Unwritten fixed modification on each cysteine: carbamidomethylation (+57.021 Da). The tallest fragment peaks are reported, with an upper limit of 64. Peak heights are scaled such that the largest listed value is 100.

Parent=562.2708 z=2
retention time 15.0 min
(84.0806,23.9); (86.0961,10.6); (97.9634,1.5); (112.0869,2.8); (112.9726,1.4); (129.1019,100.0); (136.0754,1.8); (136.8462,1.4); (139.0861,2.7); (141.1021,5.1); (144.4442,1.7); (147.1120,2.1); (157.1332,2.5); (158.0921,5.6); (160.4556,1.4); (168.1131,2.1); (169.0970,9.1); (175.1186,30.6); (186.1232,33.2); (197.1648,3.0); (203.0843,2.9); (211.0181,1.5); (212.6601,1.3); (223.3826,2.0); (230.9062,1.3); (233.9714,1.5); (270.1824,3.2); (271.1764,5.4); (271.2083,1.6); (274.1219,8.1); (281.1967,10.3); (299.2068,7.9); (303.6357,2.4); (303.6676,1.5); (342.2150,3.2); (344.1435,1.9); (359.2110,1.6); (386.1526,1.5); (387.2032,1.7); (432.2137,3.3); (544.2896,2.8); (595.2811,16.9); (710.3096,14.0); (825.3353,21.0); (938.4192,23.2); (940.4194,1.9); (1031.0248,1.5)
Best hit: GKLDDYQER
Probability correct: 99%
Modifications: none | Formula: C47H74N14O18 | Calculated mass: 1122.5306 Da | Cleavages seen: 5 of 8 | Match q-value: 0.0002 | Source protein: Caprin-1 (CAPRIN1, Q14444) | Residues: 73-81 | Species: Homo sapiens | Precursor neutral mass: 1122.527 Da
What each peak is:
mz,ion
186.12,b2
175.12,y1
84.08,K-NH3 immonium
938.42,y7
825.34,y6
595.28,y4
710.31,y5
86.10,L/I immonium
281.20,b3-H2O
169.10,b2-NH3
299.21,b3
158.09,y1-NH3
112.09,R-NH3 immonium
168.11,b2-H2O
344.14,int(LDD)
136.08,Y immonium

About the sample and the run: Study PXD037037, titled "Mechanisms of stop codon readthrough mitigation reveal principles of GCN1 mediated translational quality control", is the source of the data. Species listed for the study: Caenorhabditis elegans and Homo sapiens. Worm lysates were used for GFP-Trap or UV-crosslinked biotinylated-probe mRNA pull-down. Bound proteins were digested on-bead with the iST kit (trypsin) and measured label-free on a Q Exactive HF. For digestion, trypsin was used. Fragmentation was carried out by HCD, with Q Exactive HF as the instrument.